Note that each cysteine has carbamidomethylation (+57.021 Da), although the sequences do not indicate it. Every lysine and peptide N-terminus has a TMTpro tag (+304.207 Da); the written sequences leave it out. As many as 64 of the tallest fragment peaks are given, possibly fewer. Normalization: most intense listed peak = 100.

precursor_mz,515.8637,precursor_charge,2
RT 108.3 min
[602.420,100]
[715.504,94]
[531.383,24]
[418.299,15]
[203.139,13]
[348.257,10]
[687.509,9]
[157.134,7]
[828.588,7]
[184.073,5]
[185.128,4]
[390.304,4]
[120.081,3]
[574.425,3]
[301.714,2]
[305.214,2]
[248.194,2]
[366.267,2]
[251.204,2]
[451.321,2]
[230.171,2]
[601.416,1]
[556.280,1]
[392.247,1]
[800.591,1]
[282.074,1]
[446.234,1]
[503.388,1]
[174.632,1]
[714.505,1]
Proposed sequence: LLALLAL
How sure: long shot, 10%
Also possible: ILAIIAI (long shot, 10%); ILALLAI (long shot, 10%); LLAIIAL (long shot, 10%)
These differ only by I and L, which have the same mass.
Neutral mass: 1029.713 Da
Annotated peaks, taking the likeliest candidate: 185.13 is y2-H2O, 203.14 is y2, 305.21 is whole tag, 390.30 is a1, 418.30 is b1, 503.39 is a2, 531.38 is b2, 574.43 is a3, 602.42 is b3, 687.51 is a4, 715.50 is b4, 800.59 is a5, 828.59 is b5

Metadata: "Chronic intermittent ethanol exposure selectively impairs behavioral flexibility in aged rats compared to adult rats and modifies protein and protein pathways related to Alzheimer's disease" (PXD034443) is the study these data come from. Species: Rattus norvegicus. Experimental condition: material: hippocampus; time: aged (70 weeks old at start); tmt mix: ethanol gavage and water gavage rats; fraction: 9. Proteins were subjected to digestion with trypsin. The peptides were measured on Q Exactive HF.